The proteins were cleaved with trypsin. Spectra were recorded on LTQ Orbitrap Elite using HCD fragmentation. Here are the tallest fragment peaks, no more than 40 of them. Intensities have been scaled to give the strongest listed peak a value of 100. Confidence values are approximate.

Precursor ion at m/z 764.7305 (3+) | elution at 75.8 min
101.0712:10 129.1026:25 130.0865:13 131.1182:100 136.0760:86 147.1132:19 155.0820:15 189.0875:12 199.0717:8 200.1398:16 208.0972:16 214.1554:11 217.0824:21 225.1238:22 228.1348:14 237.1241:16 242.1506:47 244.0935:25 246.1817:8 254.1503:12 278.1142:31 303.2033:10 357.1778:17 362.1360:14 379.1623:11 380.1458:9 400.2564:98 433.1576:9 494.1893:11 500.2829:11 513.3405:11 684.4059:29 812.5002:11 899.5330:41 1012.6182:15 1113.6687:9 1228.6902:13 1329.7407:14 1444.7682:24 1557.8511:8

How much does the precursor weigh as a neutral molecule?
Neutral mass: 2291.170 Da; formula: (m/z − 1.00728) × 3.

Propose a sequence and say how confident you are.
* LQDTYNLDTDTISKGNLPGVK: 0.99

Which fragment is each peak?
147.1132 y1; 246.1817 y2; 303.2033 y3; 400.2564 y4; 513.3405 y5; 684.4059 y7; 812.5002 y8; 899.5330 y9; 1012.6182 y10; 1113.6687 y11; 1228.6902 y12; 1329.7407 y13; 1444.7682 y14; 1557.8511 y15; 242.1506 b2; 357.1778 b3; 129.1026 y1-H2O; 130.0865 y1-NH3; 225.1238 b2-NH3; 214.1554 a2; 155.0820 internal PG; 189.0875 internal DT-CO; 199.0717 internal DT-H2O; 200.1398 internal NL-CO; 217.0824 internal DT; 228.1348 internal NL; 244.0935 internal QD; 254.1503 internal PGV; 278.1142 internal YN; 362.1360 internal DTY-H2O; 379.1623 internal TYN; 380.1458 internal DTY; 433.1576 internal DTDT; 494.1893 internal DTYN; 101.0712 immonium Q; 136.0760 immonium Y